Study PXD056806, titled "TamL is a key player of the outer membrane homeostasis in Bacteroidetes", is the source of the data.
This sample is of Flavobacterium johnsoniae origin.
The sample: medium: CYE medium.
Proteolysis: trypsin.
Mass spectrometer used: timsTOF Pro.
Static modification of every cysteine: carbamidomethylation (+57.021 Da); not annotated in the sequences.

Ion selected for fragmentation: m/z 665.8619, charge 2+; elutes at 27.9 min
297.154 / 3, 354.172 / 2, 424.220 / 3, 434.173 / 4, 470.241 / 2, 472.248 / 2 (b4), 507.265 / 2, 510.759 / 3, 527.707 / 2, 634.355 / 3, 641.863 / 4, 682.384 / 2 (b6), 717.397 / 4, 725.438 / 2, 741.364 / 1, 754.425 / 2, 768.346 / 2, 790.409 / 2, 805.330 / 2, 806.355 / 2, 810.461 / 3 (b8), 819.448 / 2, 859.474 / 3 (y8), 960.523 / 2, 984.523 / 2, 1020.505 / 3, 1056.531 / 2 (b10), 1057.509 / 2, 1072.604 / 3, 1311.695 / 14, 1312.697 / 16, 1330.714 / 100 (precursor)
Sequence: RDLSPLAGMDKK (confidence 0.90)
Modified residues: none; Elemental formula: C56H99N17O18S; Bonds covered: 4 of 11; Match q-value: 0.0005; From protein: Small ribosomal subunit protein uS3 (rpsC, A5FMZ4); Residues: 210-221; Taxon: Flavobacterium johnsoniae; Order not shown by the fragments: R1-S4, P5-L6, A7-G8, M9-D10